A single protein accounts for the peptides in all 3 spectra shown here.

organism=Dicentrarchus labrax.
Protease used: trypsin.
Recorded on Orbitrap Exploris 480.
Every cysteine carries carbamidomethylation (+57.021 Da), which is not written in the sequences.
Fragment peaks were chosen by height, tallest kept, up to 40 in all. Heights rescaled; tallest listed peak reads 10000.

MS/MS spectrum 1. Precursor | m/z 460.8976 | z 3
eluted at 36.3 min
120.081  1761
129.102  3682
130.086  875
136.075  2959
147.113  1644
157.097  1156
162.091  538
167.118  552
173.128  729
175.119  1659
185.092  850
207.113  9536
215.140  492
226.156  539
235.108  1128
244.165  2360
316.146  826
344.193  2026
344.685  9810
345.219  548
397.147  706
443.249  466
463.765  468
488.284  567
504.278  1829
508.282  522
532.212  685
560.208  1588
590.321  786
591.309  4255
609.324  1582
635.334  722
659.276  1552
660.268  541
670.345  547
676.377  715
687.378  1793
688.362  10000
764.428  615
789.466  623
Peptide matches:
1. SDHGYVLTYTPK, probability 99%
Fragment matches: 129.102 = y1-H2O | 130.086 = y1-NH3 | 136.075 = imm Y | 147.113 = y1 | 226.156 = y2-H2O | 244.165 = y2 | 345.219 = y3 | 397.147 = b4 | 508.282 = y4 | 532.212 = a5 | 560.208 = b5 | 591.309 = y5-H2O | 609.324 = y5 | 659.276 = b6

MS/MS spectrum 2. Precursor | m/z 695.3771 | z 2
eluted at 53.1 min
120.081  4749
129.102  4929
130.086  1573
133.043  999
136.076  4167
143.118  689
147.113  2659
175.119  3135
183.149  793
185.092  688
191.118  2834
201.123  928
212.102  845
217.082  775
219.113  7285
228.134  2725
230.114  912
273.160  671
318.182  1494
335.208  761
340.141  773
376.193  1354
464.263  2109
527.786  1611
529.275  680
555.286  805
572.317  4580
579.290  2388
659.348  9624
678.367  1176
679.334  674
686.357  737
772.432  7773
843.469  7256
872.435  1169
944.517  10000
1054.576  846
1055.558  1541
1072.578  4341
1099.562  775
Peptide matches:
1. FAVQTAISPVSGGR, probability 99%
Fragment matches: 120.081 = imm F | 175.119 = y1 | 185.092 = internal SP | 191.118 = a2 | 201.123 = internal IS | 212.102 = internal QT-H2O | 219.113 = b2 | 228.134 = internal VQ | 230.114 = internal QT | 318.182 = b3 | 376.193 = y4 | 527.786 = y11-H2O++ | 529.275 = b5-H2O | 555.286 = y6-NH3 | 572.317 = y6 | 659.348 = y7 | 772.432 = y8 | 843.469 = y9 | 944.517 = y10 | 1055.558 = y11-NH3 | 1072.578 = y11

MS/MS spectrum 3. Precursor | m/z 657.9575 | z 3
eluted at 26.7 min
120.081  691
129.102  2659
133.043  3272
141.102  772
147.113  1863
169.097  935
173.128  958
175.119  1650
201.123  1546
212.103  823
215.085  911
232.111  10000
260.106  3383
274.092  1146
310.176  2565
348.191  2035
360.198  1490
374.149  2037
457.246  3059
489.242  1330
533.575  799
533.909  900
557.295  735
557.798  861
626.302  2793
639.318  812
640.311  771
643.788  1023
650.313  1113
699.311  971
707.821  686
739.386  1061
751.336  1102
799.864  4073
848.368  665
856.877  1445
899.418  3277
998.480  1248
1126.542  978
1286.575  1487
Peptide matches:
1. CVNPSQCQVCIHEGQR, probability 99%
Fragment matches: 133.043 = a1 | 175.119 = y1 | 212.103 = internal NP | 232.111 = a2 | 260.106 = b2 | 360.198 = y3 | 374.149 = b3 | 489.242 = y4 | 533.575 = y13+++ | 533.909 = y13+++ isotope | 626.302 = y5 | 643.788 = y10++ | 699.311 = y11-NH3++ | 707.821 = y11++ | 739.386 = y6 | 751.336 = y12++ | 799.864 = y13++ | 848.368 = y14-NH3++ | 856.877 = y14++ | 899.418 = y7 | 998.480 = y8 | 1126.542 = y9 | 1286.575 = y10

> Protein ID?
von Willebrand factor (vwf, A0A8C4DJT8).